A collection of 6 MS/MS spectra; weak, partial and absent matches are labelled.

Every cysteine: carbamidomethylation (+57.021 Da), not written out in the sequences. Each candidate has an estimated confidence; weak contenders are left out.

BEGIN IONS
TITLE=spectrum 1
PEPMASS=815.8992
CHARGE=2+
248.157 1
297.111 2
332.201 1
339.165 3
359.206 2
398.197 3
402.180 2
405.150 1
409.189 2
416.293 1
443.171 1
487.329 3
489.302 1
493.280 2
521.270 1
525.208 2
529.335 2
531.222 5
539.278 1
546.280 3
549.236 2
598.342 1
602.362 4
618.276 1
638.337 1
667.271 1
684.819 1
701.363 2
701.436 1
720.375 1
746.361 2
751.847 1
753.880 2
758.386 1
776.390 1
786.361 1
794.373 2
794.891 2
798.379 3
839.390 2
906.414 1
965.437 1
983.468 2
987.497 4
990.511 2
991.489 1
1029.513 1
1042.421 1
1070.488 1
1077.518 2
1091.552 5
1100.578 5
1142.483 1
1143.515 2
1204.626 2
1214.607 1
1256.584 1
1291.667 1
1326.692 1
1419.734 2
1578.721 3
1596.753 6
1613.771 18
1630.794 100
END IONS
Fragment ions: nothing assigned
Candidates: unassigned

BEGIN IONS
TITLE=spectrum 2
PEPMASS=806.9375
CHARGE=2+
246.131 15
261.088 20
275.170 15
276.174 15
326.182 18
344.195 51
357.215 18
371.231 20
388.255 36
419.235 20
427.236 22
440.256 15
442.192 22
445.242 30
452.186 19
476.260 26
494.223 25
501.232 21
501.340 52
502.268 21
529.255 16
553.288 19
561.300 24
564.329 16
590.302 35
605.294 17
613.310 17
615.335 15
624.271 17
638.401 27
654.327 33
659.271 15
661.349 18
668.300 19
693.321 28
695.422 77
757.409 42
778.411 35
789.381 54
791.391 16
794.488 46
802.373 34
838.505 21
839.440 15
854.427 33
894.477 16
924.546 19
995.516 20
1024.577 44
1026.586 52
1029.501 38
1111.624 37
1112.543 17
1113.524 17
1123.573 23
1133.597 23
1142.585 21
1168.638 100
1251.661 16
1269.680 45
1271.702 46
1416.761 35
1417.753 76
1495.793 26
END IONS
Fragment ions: 275.170 y2 | 326.182 b3-18 | 344.195 b3 | 371.231 y3-17 | 388.255 y3 | 427.236 b4-18 | 445.242 b4 | 501.340 y4 | 502.268 b5 | 613.310 b12^2 | 638.401 y5 | 695.422 y6 | 794.488 y7 | 1024.577 y9 | 1111.624 y10 | 1112.543 b11 | 1168.638 y11 | 1251.661 y12-18 | 1269.680 y12 | 1416.761 y13
Candidates:
1) [+26.0157]-VAFTGSTEVGHLIQK (0.55)

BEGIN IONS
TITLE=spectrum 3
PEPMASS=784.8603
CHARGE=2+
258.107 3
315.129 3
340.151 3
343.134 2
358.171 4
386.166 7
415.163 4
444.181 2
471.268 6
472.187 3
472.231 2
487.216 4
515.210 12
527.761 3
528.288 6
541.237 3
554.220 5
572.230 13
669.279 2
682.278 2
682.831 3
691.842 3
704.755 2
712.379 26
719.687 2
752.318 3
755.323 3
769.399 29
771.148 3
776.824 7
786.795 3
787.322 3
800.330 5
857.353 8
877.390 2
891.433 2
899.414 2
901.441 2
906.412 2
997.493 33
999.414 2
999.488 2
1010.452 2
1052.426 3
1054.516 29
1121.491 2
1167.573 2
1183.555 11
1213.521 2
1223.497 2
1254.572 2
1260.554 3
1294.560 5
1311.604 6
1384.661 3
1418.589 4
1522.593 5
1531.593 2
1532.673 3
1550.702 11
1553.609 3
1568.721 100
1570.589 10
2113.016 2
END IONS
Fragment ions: 258.107 b3 | 315.129 b4 | 358.171 a5 | 386.166 b5 | 415.163 int(Q[+0.9840]GPM) | 471.268 y5 | 487.216 a6 | 515.210 b6 | 527.761 y12^2 | 528.288 y6 | 554.220 b7-18 | 572.230 b7 | 669.279 b8 | 682.831 y16-18^2 | 712.379 y8 | 769.399 y9 | 800.330 b9 | 857.353 b10 | 997.493 y11 | 1054.516 y12 | 1183.555 y13 | 1254.572 y14 | 1294.560 y15-17 | 1311.604 y15 | 1568.721 p
Candidates:
1) GEAGAQ[+0.9840]GPMGPSGPAGAR (0.99)
Mods: deamidation on Q6
Molecular formula: C63H101N21O24S
Theoretical neutral mass: 1567.7049 Da
Precursor error: +0.7 ppm
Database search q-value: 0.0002
Taxon: Homo sapiens

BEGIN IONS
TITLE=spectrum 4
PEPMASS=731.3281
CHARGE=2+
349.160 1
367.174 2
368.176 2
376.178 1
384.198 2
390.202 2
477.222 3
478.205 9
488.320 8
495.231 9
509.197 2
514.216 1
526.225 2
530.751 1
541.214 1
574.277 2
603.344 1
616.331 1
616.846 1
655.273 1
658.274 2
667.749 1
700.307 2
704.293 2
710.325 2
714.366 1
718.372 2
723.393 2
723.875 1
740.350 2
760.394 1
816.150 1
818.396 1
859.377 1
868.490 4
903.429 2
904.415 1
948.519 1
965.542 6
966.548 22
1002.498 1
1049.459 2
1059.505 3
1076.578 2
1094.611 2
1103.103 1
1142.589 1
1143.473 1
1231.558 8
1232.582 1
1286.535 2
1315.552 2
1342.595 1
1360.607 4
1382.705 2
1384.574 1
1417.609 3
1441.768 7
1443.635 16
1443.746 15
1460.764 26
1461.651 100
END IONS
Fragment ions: 509.197 y4-17 | 526.225 y4 | 704.293 b7-18 | 740.350 y6 | 903.429 y7 | 1002.498 y8 | 1059.505 y9 | 1231.558 y11 | 1315.552 b12 | 1342.595 y12-18 | 1360.607 y12 | 1461.651 p
Candidates:
1) TEGDGVYTLNNEK plus a sodium ion in place of a proton (+21.982 Da), site not determined (0.40)

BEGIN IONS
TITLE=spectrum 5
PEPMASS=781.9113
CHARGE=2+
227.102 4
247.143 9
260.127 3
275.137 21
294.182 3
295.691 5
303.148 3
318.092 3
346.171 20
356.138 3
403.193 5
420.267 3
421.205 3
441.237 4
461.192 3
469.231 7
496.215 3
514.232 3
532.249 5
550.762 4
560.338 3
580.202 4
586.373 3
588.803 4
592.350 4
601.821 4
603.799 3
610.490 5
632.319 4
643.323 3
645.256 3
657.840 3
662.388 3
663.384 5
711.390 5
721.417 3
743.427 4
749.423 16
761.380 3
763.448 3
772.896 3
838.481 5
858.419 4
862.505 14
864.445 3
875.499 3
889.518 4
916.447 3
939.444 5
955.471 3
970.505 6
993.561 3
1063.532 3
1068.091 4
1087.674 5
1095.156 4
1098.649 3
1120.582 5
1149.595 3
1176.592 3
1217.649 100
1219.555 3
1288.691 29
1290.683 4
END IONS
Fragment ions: 227.102 int(PE) | 247.143 a2 | 275.137 b2 | 346.171 b3 | 469.231 int(PEEI) | 662.388 y6 | 749.423 y7 | 772.896 p-18^2 | 862.505 y8 | 1120.582 y10 | 1217.649 y11 | 1288.691 y12
Candidates:
1) [+26.0157]-TFAPEEISAMVLTK (0.35)

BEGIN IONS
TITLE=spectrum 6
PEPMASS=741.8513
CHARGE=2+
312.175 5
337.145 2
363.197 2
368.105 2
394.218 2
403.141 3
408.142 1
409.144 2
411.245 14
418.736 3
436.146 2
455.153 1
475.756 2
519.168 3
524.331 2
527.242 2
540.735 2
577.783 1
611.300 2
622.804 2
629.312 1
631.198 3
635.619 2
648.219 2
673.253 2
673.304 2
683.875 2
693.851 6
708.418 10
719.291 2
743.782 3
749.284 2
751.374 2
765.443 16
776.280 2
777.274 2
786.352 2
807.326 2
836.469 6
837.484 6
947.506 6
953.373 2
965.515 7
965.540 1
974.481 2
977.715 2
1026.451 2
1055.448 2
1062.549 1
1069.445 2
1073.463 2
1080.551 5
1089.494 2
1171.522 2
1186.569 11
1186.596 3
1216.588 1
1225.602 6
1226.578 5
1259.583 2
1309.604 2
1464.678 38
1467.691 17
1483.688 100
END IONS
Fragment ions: 312.175 y2 | 394.218 y3-17 | 408.142 int(YDE) | 411.245 y3 | 418.736 y8^2 | 519.168 int(E[-18.0106]YDE) | 524.331 y4 | 708.418 y6 | 765.443 y7 | 836.469 y8 | 947.506 y9-18 | 965.515 y9 | 1055.448 b10-17 | 1062.549 y10-18 | 1080.551 y10 | 1171.522 b11 | 1225.602 y11-18 | 1226.578 y11-17
Candidates:
1) QE[-18.0106]YDEAGPSIVHR (0.45)
2) QEYD[-18.0106]EAGPSIVHR (0.30)
3) QEYDE[-18.0106]AGPSIVHR (0.10)

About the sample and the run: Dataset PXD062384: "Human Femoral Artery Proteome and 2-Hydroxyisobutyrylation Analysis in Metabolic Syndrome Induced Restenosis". This one is from Homo sapiens. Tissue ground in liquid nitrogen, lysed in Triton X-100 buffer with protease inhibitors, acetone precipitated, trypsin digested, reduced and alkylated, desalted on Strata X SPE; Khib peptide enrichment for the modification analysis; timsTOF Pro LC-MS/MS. Cleavage enzyme: trypsin. Instrument: timsTOF Pro. Note that fragments of known charge are reported as if singly charged.